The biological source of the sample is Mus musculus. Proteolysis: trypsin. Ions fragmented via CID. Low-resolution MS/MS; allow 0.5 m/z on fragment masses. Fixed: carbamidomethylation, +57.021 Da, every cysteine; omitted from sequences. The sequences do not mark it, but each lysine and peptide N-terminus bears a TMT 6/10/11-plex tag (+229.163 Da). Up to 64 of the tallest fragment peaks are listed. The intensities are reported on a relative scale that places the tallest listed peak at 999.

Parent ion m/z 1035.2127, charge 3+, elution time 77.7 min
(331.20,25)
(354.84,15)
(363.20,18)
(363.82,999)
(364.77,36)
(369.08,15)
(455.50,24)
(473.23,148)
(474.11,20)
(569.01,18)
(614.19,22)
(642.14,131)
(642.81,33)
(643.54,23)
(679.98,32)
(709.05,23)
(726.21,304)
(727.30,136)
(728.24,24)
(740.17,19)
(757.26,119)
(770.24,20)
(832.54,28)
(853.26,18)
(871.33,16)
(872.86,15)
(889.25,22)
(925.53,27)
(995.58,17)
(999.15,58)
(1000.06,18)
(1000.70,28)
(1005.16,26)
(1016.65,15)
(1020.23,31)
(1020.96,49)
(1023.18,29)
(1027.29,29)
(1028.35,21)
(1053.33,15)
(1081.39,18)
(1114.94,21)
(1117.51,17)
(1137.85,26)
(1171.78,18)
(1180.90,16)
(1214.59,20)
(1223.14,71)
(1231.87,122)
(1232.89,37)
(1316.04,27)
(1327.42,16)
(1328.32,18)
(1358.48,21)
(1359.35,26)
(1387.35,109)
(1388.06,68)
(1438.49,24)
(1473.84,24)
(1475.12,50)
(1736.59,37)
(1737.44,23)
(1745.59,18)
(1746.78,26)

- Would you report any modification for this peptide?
  Modifications to report: none.

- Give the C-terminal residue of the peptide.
  Lysine (K).

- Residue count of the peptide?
  26 amino acid residues.

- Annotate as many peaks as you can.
  473.23 y2, 726.21 y4, 363.82 y4²⁺, 1358.48 y10, 1231.87 y22²⁺, 1387.35 y25²⁺, 331.20 b1, 642.14 b4, 770.24 b5, 1027.29 b8, 1316.04 b24²⁺, 614.19 a4, 474.11 y2 isotope, 727.30 y4 isotope, 1028.35 b8 isotope

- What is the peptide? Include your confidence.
    TPVDQTGVSGGVASFICQATGDPRPK: very high

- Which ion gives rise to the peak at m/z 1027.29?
  m/z 1027.29, ion b8, the first 8 residues (TPVDQTGV), charge 1+.

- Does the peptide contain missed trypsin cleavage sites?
  Count: 0.

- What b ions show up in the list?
  b1, b4, b5, b8 and b24.

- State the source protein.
  Receptor-type tyrosine-protein phosphatase delta (Ptprd, Q64487), residues 29 to 54.